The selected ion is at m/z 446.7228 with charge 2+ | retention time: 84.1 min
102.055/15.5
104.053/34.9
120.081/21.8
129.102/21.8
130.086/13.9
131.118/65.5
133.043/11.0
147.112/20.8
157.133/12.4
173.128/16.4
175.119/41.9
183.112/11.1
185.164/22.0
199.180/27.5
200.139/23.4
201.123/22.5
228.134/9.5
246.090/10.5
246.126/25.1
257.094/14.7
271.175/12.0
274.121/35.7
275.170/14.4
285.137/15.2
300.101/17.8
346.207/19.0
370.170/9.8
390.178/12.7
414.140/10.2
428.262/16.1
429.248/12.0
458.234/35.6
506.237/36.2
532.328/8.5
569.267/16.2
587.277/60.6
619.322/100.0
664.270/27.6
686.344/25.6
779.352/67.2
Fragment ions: 147.112 y1 | 275.170 y3 | 346.207 y4 | 506.237 y5 | 619.322 y6 | 779.352 y7 | 390.178 y7++ | 274.121 b2 | 129.102 y1-H2O | 130.086 y1-NH3 | 200.139 y2-H2O | 201.123 y2-NH3 | 246.126 a2 | 133.043 Imm-C(cam)
First choice: LC[Carbamidomethyl]LC[Carbamidomethyl]AGAK, 0.99
Elemental formula: C36H65N11O11S2
Monoisotopic mass: 891.4306 Da
Error: +0.5 ppm
Share of listed intensity explained: 43%
Backbone bonds with an ion: 6 of 7
Species: Homo sapiens
Measured neutral mass: 891.431 Da
Order not fixed by the main ion series: G6-A7

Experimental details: The sample was sourced from Homo sapiens. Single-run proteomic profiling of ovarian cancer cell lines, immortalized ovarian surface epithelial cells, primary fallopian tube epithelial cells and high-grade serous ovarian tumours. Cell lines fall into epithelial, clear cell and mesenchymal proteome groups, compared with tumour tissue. Sample conditions: material: primary fallopian tube epithelial cells. Proteins were subjected to digestion with trypsin. The peptide ions were fragmented by HCD.